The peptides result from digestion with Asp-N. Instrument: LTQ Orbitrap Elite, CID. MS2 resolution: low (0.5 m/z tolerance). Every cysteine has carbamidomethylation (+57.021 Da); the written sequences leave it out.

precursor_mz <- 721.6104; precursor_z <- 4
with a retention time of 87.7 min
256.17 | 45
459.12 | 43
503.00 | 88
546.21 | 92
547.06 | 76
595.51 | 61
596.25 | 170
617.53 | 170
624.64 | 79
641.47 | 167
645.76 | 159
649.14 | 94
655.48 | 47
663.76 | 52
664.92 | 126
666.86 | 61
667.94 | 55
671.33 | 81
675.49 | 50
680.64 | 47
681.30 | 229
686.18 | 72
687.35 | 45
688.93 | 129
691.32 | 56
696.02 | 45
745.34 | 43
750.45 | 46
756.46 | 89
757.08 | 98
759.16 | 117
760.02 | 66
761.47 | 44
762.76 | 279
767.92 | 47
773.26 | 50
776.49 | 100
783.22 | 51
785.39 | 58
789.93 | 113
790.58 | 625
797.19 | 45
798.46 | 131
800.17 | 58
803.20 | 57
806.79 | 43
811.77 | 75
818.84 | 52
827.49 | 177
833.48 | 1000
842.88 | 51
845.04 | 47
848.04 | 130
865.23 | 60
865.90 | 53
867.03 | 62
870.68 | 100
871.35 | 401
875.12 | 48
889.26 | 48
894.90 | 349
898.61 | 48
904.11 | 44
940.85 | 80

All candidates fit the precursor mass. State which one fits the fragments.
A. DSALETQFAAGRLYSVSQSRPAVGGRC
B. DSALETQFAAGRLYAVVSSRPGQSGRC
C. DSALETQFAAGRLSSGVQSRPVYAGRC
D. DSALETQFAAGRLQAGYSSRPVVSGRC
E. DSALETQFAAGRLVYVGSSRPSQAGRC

B (DSALETQFAAGRLYAVVSSRPGQSGRC). b and y ions matched: 15 for A, 21 for B, 16 for C, 14 for D and 15 for E.

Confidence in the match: near certain, 99%
Explained peaks: 256.17: b3-H2O+, 617.53: y17+++ or b6+, 664.92: y19+++, 681.30: y13++ or b13++, 745.34: b7+, 756.46: y21+++, 761.47: y7+, 762.76: y14++ or b14++, 833.48: y23+++, 894.90: y25+++, 940.85: b18++